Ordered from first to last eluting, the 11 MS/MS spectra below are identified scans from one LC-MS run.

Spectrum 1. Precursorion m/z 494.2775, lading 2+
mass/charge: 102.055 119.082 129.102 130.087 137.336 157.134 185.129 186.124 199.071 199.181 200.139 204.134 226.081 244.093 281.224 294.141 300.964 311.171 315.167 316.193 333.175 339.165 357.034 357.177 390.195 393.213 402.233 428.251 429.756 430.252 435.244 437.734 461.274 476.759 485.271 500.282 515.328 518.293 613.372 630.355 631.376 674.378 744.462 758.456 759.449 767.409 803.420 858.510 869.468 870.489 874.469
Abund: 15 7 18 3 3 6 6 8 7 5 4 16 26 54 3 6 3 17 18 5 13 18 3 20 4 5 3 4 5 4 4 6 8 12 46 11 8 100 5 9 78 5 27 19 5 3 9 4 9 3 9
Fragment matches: a1 at 102.055, y1-H2O at 129.102, y1-NH3 at 130.087, y2-H2O at 186.124, y2 at 204.134, b2-H2O at 226.081, b2 at 244.093, y3-H2O at 315.167, y6++ at 316.193, y3 at 333.175, b3-H2O at 339.165, b3 at 357.177, int(LGKE) at 428.251, y8++ at 429.756, y4 at 461.274, parent-H2O++ at 485.271, y5-H2O at 500.282, y5 at 518.293, y6-H2O at 613.372, y6 at 631.376, y7 at 744.462, y8 at 858.510
Proposed peptides:
#1 ENLLGKEGK: secure

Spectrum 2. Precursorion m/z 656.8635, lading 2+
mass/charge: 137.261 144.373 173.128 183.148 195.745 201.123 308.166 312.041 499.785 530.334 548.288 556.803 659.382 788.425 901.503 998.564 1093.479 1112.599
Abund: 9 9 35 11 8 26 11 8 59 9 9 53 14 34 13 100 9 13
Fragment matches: a2 at 173.128, b2 at 201.123, y8++ at 499.785, y4 at 530.334, y9-NH3++ at 548.288, y9++ at 556.803, y5 at 659.382, y6 at 788.425, y7 at 901.503, y8 at 998.564, y9 at 1112.599
Proposed peptides:
#1 SLNPIEENIRK: secure

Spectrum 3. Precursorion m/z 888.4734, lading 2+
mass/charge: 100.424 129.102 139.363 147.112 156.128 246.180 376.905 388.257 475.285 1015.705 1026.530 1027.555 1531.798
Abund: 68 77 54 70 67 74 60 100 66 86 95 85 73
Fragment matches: y1-H2O at 129.102, y1 at 147.112, y2 at 246.180, y4 at 388.257, y5 at 475.285, b10 at 1026.530
Proposed peptides:
#1 GRVQGVNVTDFQSAAVK: probable

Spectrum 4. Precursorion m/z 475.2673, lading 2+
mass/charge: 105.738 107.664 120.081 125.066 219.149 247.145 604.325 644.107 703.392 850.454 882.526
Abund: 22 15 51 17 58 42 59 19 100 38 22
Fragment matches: imm. F at 120.081, a2 at 219.149, b2 at 247.145, y5 at 604.325, y6 at 703.392, y7 at 850.454
Proposed peptides:
#1 VFVMNAIR: probable

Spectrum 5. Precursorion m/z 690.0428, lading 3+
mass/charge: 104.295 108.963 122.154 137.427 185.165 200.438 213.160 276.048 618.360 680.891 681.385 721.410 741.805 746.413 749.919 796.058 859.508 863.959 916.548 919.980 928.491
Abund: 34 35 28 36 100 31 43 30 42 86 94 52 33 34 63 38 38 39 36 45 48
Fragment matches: a2 at 185.165, b2 at 213.160, y13++ at 721.410, y6 at 746.413, y14++ at 749.919, y7 at 859.508, y16++ at 863.959, y17-NH3++ at 919.980, y17++ at 928.491
Proposed peptides:
#1 VLENNGGGNIQIISKIENR: probable

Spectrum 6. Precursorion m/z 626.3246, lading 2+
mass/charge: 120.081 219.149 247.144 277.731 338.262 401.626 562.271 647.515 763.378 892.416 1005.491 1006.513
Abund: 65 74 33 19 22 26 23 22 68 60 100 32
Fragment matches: imm. F at 120.081, a2 at 219.149, b2 at 247.144, y7 at 763.378, y8 at 892.416, y9 at 1005.491
Proposed peptides:
#1 FVIETMEAGVR: probable

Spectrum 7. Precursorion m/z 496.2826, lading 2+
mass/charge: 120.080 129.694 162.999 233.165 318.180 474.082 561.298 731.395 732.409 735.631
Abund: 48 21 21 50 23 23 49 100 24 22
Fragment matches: imm. F at 120.080, a2 at 233.165, b3 at 318.180, y5 at 561.298, y7 at 731.395
Proposed peptides:
#1 LFGISEGLR: probable

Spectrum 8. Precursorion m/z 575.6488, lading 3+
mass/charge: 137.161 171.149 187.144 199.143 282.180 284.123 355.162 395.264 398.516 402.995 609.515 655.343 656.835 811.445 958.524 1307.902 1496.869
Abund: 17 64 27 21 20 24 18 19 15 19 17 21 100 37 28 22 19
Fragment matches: a2 at 171.149, b2 at 199.143, b3-H2O at 282.180, int(PGE) at 284.123, int(PGEA) at 355.162, b4-H2O at 395.264, y5 at 655.343, y12++ at 656.835, y7 at 811.445, y8 at 958.524
Proposed peptides:
#1 VVTIPGEAFGVTEHIR: probable

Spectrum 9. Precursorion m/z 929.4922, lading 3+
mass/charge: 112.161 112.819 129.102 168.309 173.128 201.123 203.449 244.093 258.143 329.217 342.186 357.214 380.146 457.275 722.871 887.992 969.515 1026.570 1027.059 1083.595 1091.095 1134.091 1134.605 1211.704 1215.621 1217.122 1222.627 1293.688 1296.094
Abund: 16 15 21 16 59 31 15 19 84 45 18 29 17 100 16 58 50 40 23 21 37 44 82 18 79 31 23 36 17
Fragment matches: y1-H2O at 129.102, a2 at 173.128, b2 at 201.123, b3 at 258.143, a4 at 329.217, b4 at 357.214, int(YSE) at 380.146, y4 at 457.275, y16++ at 887.992, y17++ at 969.515, y10 at 1083.595, y20++ at 1134.091, y11 at 1211.704, y21++ at 1215.621, y23++ at 1293.688
Proposed peptides:
#1 SLGVYSEIYPHDITKAELEALPNVK: probable

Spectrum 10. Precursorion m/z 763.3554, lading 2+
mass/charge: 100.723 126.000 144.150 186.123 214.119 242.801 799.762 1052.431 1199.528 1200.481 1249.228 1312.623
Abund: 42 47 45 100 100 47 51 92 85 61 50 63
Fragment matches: a2 at 186.123, b2 at 214.119, y9 at 1052.431, y10 at 1199.528, y11 at 1312.623
Proposed peptides:
#1 NVLFDTVDWSACR: probable

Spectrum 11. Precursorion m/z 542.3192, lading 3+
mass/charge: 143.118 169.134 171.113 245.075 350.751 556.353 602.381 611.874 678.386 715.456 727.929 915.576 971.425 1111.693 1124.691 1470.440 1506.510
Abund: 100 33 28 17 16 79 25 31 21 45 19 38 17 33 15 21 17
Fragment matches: a2 at 143.118, b2 at 171.113, int(DE) at 245.075, y9++ at 556.353, y4 at 602.381, y10-H2O++ at 611.874, y11++ at 678.386, y5 at 715.456, y12++ at 727.929, y7 at 915.576, y9 at 1111.693
Proposed peptides:
#1 GLVDEPVSILWLKR: probable

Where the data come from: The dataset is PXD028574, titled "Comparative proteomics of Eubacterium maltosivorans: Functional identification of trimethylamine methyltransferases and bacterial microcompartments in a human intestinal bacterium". In terms of species, the sample is from Eubacterium maltosivorans. Cell pellets were sonicated, reduced (DTT), denatured (urea), alkylated (acrylamide), cleaned up by PAC on speedbeads, trypsin-digested overnight; peptides analysed by nanoLC-MS/MS on an Orbitrap Exploris 480. The sample was digested using trypsin. Mass spectrometer: Orbitrap Exploris 480. Fragmentation method: HCD.